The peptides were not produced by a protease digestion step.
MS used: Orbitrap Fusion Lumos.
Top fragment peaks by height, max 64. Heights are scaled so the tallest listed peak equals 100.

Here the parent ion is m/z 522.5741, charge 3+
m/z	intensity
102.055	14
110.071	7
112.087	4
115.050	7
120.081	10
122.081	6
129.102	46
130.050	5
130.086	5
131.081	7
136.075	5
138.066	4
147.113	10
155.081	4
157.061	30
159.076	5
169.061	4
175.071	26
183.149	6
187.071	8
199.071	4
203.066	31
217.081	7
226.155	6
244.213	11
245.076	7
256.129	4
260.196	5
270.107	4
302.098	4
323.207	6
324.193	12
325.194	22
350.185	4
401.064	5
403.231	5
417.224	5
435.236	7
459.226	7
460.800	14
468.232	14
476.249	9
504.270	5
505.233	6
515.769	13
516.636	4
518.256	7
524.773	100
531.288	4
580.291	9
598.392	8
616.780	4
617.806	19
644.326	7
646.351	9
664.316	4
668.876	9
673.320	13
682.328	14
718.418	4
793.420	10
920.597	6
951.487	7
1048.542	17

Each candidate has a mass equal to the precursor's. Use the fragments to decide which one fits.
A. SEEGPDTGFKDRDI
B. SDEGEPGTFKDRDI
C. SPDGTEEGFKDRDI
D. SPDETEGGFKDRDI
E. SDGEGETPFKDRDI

B.

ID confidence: firm, 99%
Fragment assignments:
403.231 y3+ +RDI
518.256 y4+ +D
646.351 y5+ +K
793.420 y6+ +F
951.487 y8+ +GT
476.249 y8++
1048.542 y9+ +P
524.773 y9++
617.806 y11++ +GE
682.328 y12++ +E
203.066 b2+ +SD
515.769 y9-H2O++
580.291 y10-H2O++
673.320 y12-H2O++
175.071 a2+
131.081 GT-CO internal
155.081 PG internal
159.076 GT internal
169.061 EG-H2O internal
187.071 EG internal
217.081 DE-CO internal
245.076 DE internal
256.129 PGT internal
302.098 DEG internal
102.055 Imm-E
112.087 Imm-R-NH3
120.081 Imm-F